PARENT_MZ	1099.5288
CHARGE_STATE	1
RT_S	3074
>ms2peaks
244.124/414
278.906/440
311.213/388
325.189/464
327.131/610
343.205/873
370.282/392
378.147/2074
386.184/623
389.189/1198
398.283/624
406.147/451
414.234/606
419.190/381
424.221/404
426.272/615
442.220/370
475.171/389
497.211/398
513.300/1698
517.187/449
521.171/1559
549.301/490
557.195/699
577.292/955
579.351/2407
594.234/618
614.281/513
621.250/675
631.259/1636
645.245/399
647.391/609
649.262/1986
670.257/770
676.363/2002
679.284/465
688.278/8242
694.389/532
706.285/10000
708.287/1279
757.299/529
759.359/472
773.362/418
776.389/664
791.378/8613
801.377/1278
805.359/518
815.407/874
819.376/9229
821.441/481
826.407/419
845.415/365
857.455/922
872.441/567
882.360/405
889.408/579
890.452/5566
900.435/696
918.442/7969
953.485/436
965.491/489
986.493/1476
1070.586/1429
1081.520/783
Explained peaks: y5 = 579.351 | y6 = 694.389 | y7 = 857.455 | b3 = 406.147 | b4 = 521.171 | b5 = 649.262 | b6 = 706.285 | b7 = 819.376 | b8 = 918.442 | y6-H2O = 676.363 | b5-H2O = 631.259 | b6-H2O = 688.278 | b7-H2O = 801.377 | b8-H2O = 900.435 | a3 = 378.147 | a7 = 791.378 | a8 = 890.452 | parent-H2O = 1081.520 | int. KGLV = 398.283 | int. DKGL = 414.234
Likeliest peptide: [Gln->pyro-Glu]-QMYDKGLVY
Certainty: 0.99
Modified residues: cyclisation to pyroglutamate on the N-terminus | Chemical formula: C51H74N10O15S | Calculated mass: 1098.5056 Da | Precursor error: +14.5 ppm | Explained intensity: 71% | Bond coverage: 7 of 8 | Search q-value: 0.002 | Measured neutral mass: 1098.522 Da

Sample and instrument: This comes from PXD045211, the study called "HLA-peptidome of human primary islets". The sample derives from Homo sapiens. The sample: material: pancreatic islets; clinical group: non-diabetic donor; treatment: none (untreated); extract: HLA class I-bound peptides (W6/32 immunoprecipitation). Enzyme: none (no digestion step). Instrument | timsTOF SCP.